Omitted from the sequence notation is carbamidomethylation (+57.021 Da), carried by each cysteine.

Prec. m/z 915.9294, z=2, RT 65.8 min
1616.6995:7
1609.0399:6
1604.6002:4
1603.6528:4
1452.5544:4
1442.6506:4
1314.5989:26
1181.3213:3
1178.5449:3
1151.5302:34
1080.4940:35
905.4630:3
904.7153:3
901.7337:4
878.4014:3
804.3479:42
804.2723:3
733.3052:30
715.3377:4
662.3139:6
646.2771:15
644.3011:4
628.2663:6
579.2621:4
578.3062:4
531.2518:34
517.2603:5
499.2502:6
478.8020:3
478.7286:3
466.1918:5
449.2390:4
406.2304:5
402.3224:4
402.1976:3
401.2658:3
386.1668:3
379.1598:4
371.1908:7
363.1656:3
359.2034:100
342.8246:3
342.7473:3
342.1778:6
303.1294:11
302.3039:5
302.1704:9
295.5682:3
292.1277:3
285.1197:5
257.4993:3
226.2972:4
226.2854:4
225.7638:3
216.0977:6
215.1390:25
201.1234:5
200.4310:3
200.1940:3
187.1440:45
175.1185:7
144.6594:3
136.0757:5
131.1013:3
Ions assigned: 359.20 [y_3+], 187.14 [a_2+], 804.35 [y_8+], 1080.49 [y_10+], 531.25 [y_5+], 1151.53 [y_11+], 733.31 [y_7+], 1314.60 [y_12+], 215.14 [b_2+], 646.28 [y_6+], 303.13 [internal SSQ], 302.17 [b_3+], 175.12 [y_1+], 371.19 [b_4-H2O+], 499.25 [b_5-H2O+], 216.10 [internal SQ], 342.18 [y_3-NH3+], 628.27 [y_6-H2O+], 662.31 [b_6-H2O+], 285.12 [internal SSQ-H2O], 136.08 [immonium Y], 466.19 [internal SSQY], 201.12 [internal LS], 517.26 [b_5+], 379.16 [internal SQY], 1442.65 [y_13+], 292.13 [internal QY], 363.17 [internal QYA]
Candidate: TLSSQYAYLASN[Deamidated]GDPSR - 0.99
Modifications: deamidation on N12 | Chemical formula: C78H119N21O30 | Monoisotopic mass: 1829.8432 Da | Precursor mass error: +0.6 ppm | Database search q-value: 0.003 | Protein: Vacuolar H-ATPase V1 sector, subunit C (A0A0F7SUN0) | Position in protein: 345-361 | Species: Phaffia rhodozyma | Order taken from the database: T1-L2, Y8-L9, G13-D14, P15-S16

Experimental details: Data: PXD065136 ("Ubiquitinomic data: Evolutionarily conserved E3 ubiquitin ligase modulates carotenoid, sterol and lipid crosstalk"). Sample species: Phaffia rhodozyma. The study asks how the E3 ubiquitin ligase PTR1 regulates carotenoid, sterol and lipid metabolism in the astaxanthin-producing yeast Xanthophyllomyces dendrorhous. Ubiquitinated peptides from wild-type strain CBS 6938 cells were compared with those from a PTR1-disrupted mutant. The sample: strain: CBS 6938; genotype: wild type; material: cells; time: 12 h culture; extract: K-ε-GG ubiquitin remnant peptide enrichment. Proteins were digested with trypsin. The mass spectrometer used was Q Exactive HF-X, with HCD as the fragmentation method.